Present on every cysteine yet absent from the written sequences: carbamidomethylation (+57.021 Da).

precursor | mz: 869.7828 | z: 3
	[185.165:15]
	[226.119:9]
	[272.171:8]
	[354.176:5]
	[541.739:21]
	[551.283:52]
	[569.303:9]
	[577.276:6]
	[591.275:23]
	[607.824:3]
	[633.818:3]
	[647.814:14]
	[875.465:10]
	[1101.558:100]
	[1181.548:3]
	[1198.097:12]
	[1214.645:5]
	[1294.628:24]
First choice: VLPQQSKPGEDDVLPEMAQGEVLK
Chance of being right: 60%
Other contenders: none in contention
Precursor neutral mass: 2606.327 Da
Ions assigned:
	[185.165:15] (a2)
	[226.119:9] (int(PQ))
	[272.171:8] (unassigned)
	[354.176:5] (int(PQQ))
	[541.739:21] (unassigned)
	[551.283:52] (y10^2+)
	[569.303:9] (int(PQQSK))
	[577.276:6] (unassigned)
	[591.275:23] (unassigned)
	[607.824:3] (y11^2+)
	[633.818:3] (unassigned)
	[647.814:14] (b12^2+)
	[875.465:10] (y8)
	[1101.558:100] (y10)
	[1181.548:3] (unassigned)
	[1198.097:12] (y22^2+)
	[1214.645:5] (y11)
	[1294.628:24] (b12)

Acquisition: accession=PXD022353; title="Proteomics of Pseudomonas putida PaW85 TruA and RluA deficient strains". The sample originates from Pseudomonas putida KT2440. Recorded for this sample: strain: PaW85 (KT2440 isogenic); material: whole cells; genotype: wild type; medium: M9 glucose + casamino acids; time: mid-log phase. Proteins were cut into peptides with trypsin. MS instrument: LTQ Orbitrap XL.